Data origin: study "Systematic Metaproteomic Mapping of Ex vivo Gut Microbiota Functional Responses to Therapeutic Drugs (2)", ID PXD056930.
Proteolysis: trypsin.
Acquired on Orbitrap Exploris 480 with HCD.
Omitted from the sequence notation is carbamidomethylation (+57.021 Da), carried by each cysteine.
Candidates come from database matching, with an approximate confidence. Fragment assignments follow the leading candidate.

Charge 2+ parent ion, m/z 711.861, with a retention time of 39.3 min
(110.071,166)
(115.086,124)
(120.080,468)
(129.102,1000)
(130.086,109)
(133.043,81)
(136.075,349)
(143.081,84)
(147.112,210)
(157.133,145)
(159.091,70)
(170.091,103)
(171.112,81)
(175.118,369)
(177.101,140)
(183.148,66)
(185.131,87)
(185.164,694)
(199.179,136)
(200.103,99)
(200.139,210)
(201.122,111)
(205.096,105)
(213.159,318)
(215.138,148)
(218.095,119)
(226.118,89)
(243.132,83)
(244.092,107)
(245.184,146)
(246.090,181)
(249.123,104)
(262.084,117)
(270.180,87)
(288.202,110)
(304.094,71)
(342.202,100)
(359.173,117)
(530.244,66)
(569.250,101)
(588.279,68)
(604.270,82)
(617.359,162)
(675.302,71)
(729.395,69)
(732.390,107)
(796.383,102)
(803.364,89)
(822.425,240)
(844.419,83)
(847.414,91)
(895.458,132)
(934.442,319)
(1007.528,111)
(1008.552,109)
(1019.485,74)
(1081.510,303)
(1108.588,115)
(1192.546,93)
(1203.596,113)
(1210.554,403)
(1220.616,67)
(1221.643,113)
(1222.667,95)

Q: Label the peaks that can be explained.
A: 175.118 y1 | 288.202 y2 | 617.359 y5 | 732.390 y6 | 847.414 y7 | 934.442 y8 | 1081.510 y9 | 1210.554 y10 | 213.159 b2 | 342.202 b3 | 1192.546 y10-H2O | 185.164 a2 | 120.080 Imm-F

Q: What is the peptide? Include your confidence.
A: VIEFSDDSIELR
Reliability: 99%

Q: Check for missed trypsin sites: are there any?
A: There are none.

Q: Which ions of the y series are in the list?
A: y1, y2, y5, y6, y7, y8, y9 and y10.

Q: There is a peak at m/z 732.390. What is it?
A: That peak, m/z 732.390, is y6: the last 6 residues (DSIELR), charge 1+.